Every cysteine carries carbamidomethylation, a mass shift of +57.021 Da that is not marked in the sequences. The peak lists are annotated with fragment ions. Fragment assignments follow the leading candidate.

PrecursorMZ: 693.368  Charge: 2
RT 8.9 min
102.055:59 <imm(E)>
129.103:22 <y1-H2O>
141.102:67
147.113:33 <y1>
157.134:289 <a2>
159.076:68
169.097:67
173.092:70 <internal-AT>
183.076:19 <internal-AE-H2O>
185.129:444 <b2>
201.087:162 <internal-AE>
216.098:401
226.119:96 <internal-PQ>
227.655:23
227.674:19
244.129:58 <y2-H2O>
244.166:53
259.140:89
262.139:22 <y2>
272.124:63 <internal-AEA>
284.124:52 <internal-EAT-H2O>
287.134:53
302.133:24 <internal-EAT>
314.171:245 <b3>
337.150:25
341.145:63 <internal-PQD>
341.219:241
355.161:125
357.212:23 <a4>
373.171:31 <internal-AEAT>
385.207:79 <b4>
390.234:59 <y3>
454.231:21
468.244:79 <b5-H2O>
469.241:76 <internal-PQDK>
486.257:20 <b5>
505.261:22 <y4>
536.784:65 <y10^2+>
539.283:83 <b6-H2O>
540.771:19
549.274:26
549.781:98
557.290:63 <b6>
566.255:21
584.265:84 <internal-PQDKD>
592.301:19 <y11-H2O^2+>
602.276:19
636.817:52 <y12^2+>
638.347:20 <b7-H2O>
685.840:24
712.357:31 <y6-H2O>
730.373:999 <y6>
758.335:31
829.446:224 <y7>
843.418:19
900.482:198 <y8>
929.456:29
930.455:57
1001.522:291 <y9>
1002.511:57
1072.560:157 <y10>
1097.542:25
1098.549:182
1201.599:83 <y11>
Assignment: LAEATAVPQDKDK
Estimated confidence: near certain
Modified residues: none | Molecular formula: C59H100N16O22 | Monoisotopic mass: 1384.7198 Da | Intensity explained: 71% | Cleavages seen: 11 of 12 | Species: Myxococcus xanthus | Order not fixed by the main ion series: P8-Q9
Probably mixed in: TGGAPASTEEAAPPK (2+), giving 159.076 b2; 216.098 b3; 244.166 y2; 287.134 b4; 341.219 y3; 929.456 y9; 1097.542 y11

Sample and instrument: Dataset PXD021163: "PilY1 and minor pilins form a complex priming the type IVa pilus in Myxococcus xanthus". The sample analysed here came from Myxococcus xanthus DK 1622. Conditions of this sample: strain: DK1622 derivative. The peptides come from proteins digested with trypsin. Instrument for these spectra: Q Exactive.